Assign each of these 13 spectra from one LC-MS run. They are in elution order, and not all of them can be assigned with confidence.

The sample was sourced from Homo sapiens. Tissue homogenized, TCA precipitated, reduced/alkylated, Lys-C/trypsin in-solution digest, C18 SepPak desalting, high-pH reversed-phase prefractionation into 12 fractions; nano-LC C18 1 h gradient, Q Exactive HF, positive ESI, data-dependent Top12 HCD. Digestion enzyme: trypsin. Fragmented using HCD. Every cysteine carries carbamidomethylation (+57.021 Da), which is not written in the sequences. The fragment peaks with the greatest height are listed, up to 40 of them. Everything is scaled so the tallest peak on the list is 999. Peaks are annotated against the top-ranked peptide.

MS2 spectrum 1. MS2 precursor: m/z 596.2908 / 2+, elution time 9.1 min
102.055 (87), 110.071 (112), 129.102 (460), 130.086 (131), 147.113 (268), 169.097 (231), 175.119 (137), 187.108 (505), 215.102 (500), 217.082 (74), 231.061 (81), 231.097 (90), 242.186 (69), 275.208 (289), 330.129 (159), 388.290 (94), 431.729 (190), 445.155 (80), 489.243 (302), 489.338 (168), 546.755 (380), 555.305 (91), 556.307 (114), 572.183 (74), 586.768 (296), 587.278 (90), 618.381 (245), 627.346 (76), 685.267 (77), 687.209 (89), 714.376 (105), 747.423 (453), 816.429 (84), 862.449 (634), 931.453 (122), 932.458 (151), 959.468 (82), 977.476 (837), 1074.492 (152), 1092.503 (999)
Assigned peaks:
147.113,y1 +K
275.208,y2 +K
388.290,y3 +I
489.338,y4 +T
618.381,y5 +E
747.423,y6 +E
862.449,y7 +N(+0.98)
431.729,y7^2+
977.476,y8 +D
489.243,y8^2+
1092.503,y9 +D
546.755,y9^2+
215.102,b2 +VD
330.129,b3 +D
445.155,b4 +N(+0.98)
129.102,y1-18
130.086,y1-17
959.468,y8-18
1074.492,y9-18
187.108,a2
587.278,precursor-18^2+
231.061,internal DD
231.097,internal ET
242.186,internal IK
102.055,Imm-E
Interpretation: VDDN(+0.98)EETIKK
P(correct): 0.99
Lower-ranked matches: -
Formula: C49H82N12O22
Bond coverage: 9 of 9
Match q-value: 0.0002

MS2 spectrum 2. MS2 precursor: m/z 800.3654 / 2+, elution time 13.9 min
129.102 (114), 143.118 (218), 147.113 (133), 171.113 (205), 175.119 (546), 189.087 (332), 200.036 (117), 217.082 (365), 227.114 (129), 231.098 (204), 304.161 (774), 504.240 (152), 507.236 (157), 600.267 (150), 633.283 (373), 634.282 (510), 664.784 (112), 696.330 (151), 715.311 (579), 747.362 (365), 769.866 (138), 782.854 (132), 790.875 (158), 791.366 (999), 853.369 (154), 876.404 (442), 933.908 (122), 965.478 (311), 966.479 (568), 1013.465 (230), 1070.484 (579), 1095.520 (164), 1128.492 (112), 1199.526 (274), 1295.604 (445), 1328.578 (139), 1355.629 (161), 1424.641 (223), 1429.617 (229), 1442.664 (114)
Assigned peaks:
175.119,y1 +R
304.161,y2 +E
634.282,y5 +SNE
747.362,y6 +L
876.404,y7 +E
1013.465,y8 +H
507.236,y8^2+
1070.484,y9 +G
1199.526,y10 +Q(+0.98)
600.267,y10^2+
1328.578,y11 +E
664.784,y11^2+
1429.617,y12 +T
715.311,y12^2+
171.113,b2 +AV
853.369,b8
143.118,a2
791.366,precursor-18^2+
231.098,internal TE
Interpretation: AVTEQ(+0.98)GHELSNEER
P(correct): 0.99
Lower-ranked matches: -
Formula: C64H102N20O28
Bond coverage: 10 of 13
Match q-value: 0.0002

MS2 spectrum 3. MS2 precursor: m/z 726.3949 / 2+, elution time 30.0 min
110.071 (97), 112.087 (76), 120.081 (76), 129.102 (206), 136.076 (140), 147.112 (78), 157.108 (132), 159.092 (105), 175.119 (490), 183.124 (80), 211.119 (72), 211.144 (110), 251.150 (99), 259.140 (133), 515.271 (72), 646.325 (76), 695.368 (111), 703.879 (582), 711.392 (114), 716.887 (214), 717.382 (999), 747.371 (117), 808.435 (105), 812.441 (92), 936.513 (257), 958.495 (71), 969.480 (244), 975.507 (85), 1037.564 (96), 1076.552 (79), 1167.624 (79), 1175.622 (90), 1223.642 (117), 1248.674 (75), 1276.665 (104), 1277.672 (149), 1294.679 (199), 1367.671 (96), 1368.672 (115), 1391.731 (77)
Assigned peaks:
175.119,y1 +R
936.513,y8
1037.564,y9 +T
1223.642,y10 +W
1294.679,y11 +A
515.271,b4
711.392,b6 +PV
812.441,b7 +T
975.507,b8 +Y
1076.552,b9 +T
1175.622,b10 +V
1276.665,b11 +T
157.108,y1-18
259.140,y2-17
211.119,b2-17
1248.674,a11
716.887,precursor-18^2+
717.382,precursor-17^2+
112.087,Imm-R-17
136.076,Imm-Y
159.092,Imm-W
1277.672,b11 isotope
Interpretation: RAWTPVTYTVTR selected as M+1
P(correct): 0.99
Lower-ranked matches: -
Formula: C66H103N19O18
Bond coverage: 10 of 11
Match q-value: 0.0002

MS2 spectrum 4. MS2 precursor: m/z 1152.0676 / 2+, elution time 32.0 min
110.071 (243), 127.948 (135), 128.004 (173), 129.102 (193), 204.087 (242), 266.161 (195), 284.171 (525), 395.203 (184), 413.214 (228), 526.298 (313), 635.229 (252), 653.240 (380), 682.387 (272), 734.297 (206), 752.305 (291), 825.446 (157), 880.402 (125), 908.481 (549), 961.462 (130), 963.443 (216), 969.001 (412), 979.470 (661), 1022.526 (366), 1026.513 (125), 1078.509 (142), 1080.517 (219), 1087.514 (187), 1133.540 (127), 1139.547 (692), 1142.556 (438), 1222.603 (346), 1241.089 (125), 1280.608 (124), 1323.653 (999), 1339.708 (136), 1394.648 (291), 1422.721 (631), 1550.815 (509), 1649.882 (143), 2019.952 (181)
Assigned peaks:
284.171,y2 +HK
413.214,y3 +E
526.298,y4 +I
682.387,y6 +GV
908.481,y8 +PE
1022.526,y9 +N
1222.603,y11 +AE
1323.653,y12 +T
1422.721,y13 +V
1550.815,y14 +K
1649.882,y15 +V
825.446,y15^2+
969.001,y18^2+ +TGE
1026.513,y19^2+ +D
653.240,b6
752.305,b7 +V
880.402,b8 +K
979.470,b9 +V
1080.517,b10 +T
1280.608,b12 +AE
1394.648,b13 +N
1078.509,b20^2+
129.102,y1-18
266.161,y2-18
395.203,y3-18
635.229,b6-18
734.297,b7-18
961.462,b9-18
1133.540,b11-18
1142.556,precursor-18^2+
110.071,Imm-H
Interpretation: SYDTGEVKVTAENPEGVIEHK selected as M+1
P(correct): 0.99
Lower-ranked matches: -
Formula: C99H156N26O37
Bond coverage: 14 of 20
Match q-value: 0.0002

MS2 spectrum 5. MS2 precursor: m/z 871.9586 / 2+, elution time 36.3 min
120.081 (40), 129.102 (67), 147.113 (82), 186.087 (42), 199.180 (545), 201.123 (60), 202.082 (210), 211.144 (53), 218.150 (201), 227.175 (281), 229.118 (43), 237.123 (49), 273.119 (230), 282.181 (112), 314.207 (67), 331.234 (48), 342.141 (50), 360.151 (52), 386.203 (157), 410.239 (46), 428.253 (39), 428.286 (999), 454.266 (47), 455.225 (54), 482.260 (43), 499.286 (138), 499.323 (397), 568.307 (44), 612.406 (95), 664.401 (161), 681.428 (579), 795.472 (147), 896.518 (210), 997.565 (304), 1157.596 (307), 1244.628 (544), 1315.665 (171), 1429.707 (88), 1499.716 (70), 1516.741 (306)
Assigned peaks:
997.565,y9
499.286,y9^2+
Interpretation: ASQTGQTALMLAISHGR selected as M+1
P(correct): 0.30
Lower-ranked matches: -

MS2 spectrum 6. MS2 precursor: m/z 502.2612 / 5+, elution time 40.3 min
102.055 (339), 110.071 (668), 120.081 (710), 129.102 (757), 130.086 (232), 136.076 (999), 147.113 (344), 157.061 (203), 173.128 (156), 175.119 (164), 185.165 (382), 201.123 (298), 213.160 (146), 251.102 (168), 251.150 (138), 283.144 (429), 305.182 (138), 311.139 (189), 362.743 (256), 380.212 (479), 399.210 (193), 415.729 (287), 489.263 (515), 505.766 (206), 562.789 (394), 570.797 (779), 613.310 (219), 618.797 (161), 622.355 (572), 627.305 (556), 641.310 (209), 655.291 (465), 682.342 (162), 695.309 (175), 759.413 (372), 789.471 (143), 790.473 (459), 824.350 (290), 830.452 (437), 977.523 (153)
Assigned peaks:
147.113,y1 +K
305.182,y3 +SA
622.355,y6 +GLF
759.413,y7 +H
380.212,y7^2+
830.452,y8 +A
415.729,y8^2+
977.523,y9 +F
489.263,y9^2+
570.797,y10^2+ +Y
201.123,b2 +IS
505.766,b9^2+
562.789,b10^2+ +N
627.305,b11^2+ +E
129.102,y1-18
130.086,y1-17
618.797,b11-17^2+
173.128,a2
283.144,internal YF-28
311.139,internal YF
695.309,internal PRDPDN
102.055,Imm-E
110.071,Imm-H
120.081,Imm-F
136.076,Imm-Y
Interpretation: ISTKPRDPDNELYFAHGLFSAK selected as M+1
P(correct): 0.99
Lower-ranked matches: -
Formula: C114H172N30O34
Bond coverage: 11 of 21
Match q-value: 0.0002

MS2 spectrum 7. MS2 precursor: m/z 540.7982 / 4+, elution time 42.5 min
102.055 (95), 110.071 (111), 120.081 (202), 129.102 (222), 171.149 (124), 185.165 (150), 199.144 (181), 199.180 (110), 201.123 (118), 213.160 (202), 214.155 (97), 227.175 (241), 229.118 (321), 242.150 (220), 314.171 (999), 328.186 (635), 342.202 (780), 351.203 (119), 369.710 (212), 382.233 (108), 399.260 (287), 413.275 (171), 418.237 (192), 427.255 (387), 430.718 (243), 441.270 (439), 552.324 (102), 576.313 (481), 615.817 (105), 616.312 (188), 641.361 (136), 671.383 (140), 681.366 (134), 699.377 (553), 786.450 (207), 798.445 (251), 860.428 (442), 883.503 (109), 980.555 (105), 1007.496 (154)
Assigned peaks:
860.428,y8
430.718,y8^2+
1007.496,y9 +F
681.366,y12^2+ +IQL
699.377,b7
798.445,b8 +V
129.102,y1-18
615.817,y11-18^2+
616.312,y11-17^2+
552.324,b6-18
671.383,a7
242.150,internal ALG
342.202,internal EVI
102.055,Imm-E
120.081,Imm-F
Interpretation: ARALGTEVIQLFPEKGNMGK selected as M+1
P(correct): 0.60
Lower-ranked matches: -

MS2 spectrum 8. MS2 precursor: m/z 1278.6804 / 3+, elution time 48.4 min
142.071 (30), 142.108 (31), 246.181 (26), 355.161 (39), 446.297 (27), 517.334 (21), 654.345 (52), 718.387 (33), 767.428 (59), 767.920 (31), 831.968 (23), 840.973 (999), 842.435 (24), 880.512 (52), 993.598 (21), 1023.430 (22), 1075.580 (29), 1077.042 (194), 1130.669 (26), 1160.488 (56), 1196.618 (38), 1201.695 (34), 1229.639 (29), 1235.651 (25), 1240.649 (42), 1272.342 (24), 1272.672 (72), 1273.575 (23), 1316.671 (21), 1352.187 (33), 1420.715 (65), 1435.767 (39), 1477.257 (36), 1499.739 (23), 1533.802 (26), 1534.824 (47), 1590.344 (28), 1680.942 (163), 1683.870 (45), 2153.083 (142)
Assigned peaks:
246.181,y2 +VK
446.297,y4 +TV
517.334,y5 +A
1680.942,y14
840.973,y14^2+
1075.580,y19^2+
1352.187,y24^2+
1420.715,y25^2+ +H
1477.257,y26^2+ +L
1533.802,y27^2+ +L
1590.344,y28^2+ +L
1240.649,y33^3+
654.345,b6
767.428,b7 +L
880.512,b8 +L
993.598,b9 +L
1201.695,b11 +HA
1683.870,b15
842.435,b15^2+
2153.083,b20
1077.042,b20^2+
1316.671,b24^2+
831.968,y14-18^2+
1272.342,precursor-18^3+
1272.672,precursor-17^3+
355.161,internal PEQ
Interpretation: IPEQSVLLLHACAHNPTGVDPRPEQWKEIATVVK selected as M+1
P(correct): 0.90
Lower-ranked matches: -
Formula: C171H274N48O50S
Bond coverage: 13 of 33
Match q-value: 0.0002

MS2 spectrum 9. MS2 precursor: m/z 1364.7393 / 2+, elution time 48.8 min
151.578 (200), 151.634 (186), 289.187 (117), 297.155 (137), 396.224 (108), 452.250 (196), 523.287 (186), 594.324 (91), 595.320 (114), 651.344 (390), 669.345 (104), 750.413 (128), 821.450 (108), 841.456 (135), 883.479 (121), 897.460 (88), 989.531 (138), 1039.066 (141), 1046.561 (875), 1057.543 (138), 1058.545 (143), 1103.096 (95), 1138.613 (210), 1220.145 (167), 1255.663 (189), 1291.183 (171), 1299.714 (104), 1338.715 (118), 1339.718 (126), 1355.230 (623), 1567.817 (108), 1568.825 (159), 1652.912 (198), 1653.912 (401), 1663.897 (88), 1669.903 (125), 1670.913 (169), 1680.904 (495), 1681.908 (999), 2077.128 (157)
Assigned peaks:
289.187,y3 +AAK
452.250,y4 +Y
523.287,y5 +A
594.324,y6 +A
651.344,y7 +G
750.413,y8 +V
821.450,y9 +A
1046.561,y11 +PQ
1670.913,y17
1299.714,y25^2+
669.345,b5
883.479,b7 +TI
1057.543,b9 +SS
1338.715,b12 +PLA
1568.825,b14 +TQ(+0.98)
1681.908,b15 +I
841.456,b15^2+
989.531,b18^2+ +PQA
2077.128,b19 +V
1039.066,b19^2+
1103.096,b21^2+ +GA
1138.613,b22^2+ +A
1220.145,b23^2+ +Y
1255.663,b24^2+ +A
1291.183,b25^2+ +A
1652.912,y17-18
1653.912,y17-17
1663.897,b15-18
1058.545,b20-18^2+
1355.230,precursor-18^2+
297.155,internal PQA
396.224,internal PQAV
1339.718,b12 isotope
Interpretation: ERHFVTISSPLATQ(+0.98)IPQAVGAAYAAK selected as M+1
P(correct): 0.90
Lower-ranked matches: -
Formula: C123H195N33O37
Bond coverage: 16 of 25

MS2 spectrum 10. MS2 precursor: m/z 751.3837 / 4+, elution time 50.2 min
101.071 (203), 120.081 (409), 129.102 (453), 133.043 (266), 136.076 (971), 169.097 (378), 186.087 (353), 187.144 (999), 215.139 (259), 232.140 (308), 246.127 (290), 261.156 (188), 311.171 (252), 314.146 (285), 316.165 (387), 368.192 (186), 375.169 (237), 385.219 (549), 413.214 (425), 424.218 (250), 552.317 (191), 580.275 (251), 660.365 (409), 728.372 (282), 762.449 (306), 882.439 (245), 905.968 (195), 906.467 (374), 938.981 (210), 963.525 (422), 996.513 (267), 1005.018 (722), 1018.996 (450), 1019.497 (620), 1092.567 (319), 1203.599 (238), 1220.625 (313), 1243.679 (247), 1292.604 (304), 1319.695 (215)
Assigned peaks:
261.156,y2 +NK
424.218,y3 +Y
552.317,y4 +K
762.449,y6 +PI
963.525,y9 +GGS
1092.567,y10 +E
1220.625,y11 +Q
1319.695,y12 +V
905.968,y17^2+
1005.018,y19^2+ +PT
186.087,b3 +AGG
314.146,b5 +AG
413.214,b6 +V
728.372,b9 +PAF
129.102,y1-18
1203.599,y11-17
996.513,y19-17^2+
101.071,a2
385.219,a6
169.097,internal PA
187.144,internal TL-28
215.139,internal TL
316.165,internal PAF
580.275,internal PAFYT
120.081,Imm-F
136.076,Imm-Y
906.467,y17^2+ isotope
Interpretation: AGGAGVPAFYTPTGYGTLVQEGGSPIKYNK selected as M+2
P(correct): 0.90
Lower-ranked matches: -
Formula: C137H206N34O42
Bond coverage: 14 of 29
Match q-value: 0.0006

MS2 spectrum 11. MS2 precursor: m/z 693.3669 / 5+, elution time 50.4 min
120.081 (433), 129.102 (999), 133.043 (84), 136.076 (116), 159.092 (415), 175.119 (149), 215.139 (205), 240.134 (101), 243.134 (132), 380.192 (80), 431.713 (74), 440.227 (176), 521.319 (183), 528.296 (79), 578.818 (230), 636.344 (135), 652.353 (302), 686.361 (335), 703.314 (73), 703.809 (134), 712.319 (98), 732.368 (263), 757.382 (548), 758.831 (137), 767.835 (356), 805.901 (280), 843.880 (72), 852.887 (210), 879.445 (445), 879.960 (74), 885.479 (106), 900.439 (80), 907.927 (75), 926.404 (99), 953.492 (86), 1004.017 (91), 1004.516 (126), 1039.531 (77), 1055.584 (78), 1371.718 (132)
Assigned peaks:
175.119,y1 +R
521.319,y4 +AFK
636.344,y5 +D
879.445,y7 +WG
440.227,y7^2+
1371.718,y13
686.361,y13^2+
879.960,y16^2+ +QMK
953.492,y17^2+ +F
1004.017,y18^2+ +T
1039.531,y19^2+ +A
243.134,b2 +LE
1004.516,b28^3+
431.713,y7-17^2+
215.139,a2
380.192,internal PGGPA
120.081,Imm-F
136.076,Imm-Y
159.092,Imm-W
Interpretation: LEKPPKEGVYELATFQMKPGGPALWGDAFKR selected as M+2
P(correct): 0.90
Lower-ranked matches: -
Formula: C161H246N40O43S
Bond coverage: 11 of 30
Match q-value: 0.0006

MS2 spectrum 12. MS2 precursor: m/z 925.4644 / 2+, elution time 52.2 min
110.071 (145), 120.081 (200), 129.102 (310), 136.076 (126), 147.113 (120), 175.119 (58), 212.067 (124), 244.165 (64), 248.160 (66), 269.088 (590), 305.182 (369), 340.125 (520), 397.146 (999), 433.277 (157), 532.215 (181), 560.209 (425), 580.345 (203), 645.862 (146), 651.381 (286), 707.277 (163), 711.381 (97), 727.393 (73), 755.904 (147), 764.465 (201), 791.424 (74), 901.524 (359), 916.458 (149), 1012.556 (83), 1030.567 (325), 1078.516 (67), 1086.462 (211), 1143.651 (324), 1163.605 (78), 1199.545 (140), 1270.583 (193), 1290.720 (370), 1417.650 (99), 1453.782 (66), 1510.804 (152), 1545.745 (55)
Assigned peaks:
147.113,y1 +K
248.160,y2 +T
305.182,y3 +G
433.277,y4 +K
580.345,y5 +F
651.381,y6 +A
764.465,y7 +L
901.524,y8 +H
1030.567,y9 +E
1143.651,y10 +L
1290.720,y11 +F
645.862,y11^2+
1453.782,y12 +Y
727.393,y12^2+
1510.804,y13 +G
755.904,y13^2+
791.424,y14^2+ +A
212.067,b2 +N(-17.03)N
269.088,b3 +G
340.125,b4 +A
397.146,b5 +G
560.209,b6 +Y
707.277,b7 +F
1086.462,b10 +LEH
1199.545,b11 +L
1270.583,b12 +A
1417.650,b13 +F
1545.745,b14 +K
129.102,y1-18
1012.556,y9-18
532.215,a6
916.458,precursor-18^2+
110.071,Imm-H
120.081,Imm-F
136.076,Imm-Y
Interpretation: N(-17.03)NGAGYFLEHLAFKGTK
P(correct): 0.35
Lower-ranked matches: NN(-17.03)GAGYFLEHLAFKGTK - 0.35

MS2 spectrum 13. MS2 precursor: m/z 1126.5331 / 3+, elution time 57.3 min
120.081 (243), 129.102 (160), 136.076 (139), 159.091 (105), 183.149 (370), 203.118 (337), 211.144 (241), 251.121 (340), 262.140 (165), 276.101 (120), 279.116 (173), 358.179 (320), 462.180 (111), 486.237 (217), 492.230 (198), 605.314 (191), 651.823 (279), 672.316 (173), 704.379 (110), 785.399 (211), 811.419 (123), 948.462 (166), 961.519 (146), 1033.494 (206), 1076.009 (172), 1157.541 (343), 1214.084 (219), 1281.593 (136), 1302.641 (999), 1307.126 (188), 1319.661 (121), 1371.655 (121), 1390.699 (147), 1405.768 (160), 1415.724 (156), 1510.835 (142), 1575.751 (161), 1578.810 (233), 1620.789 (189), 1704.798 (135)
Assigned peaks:
262.140,y2 +DK
492.230,y4 +TE
605.314,y5 +L
704.379,y6 +V
961.519,y8 +KE
1302.641,y11 +PED
651.823,y11^2+
1415.724,y12 +L
1575.751,y13 +C
1704.798,y14 +E
1076.009,y18^2+
1157.541,y19^2+ +Y
1214.084,y20^2+ +L
1307.126,y21^2+ +W
1033.494,y25^3+
279.116,b2 +FM
129.102,y1-18
251.121,a2
183.149,internal PI-28
211.144,internal PI
276.101,internal M(+15.99)Q
358.179,internal PIM(+15.99)
462.180,internal M(+15.99)QW
486.237,internal PIM(+15.99)Q
672.316,internal PIM(+15.99)QW
785.399,internal PIM(+15.99)QWL
120.081,Imm-F
136.076,Imm-Y
159.091,Imm-W
Interpretation: FMPIM(+15.99)QWLYFDALECLPEDKEVLTEDK selected as M+1
P(correct): 0.85
Lower-ranked matches: FMP(+15.99)IMQWLYFDALECLPEDKEVLTEDK selected as M+1 - 0.05
Formula: C154H230N32O47S3
Bond coverage: 14 of 26
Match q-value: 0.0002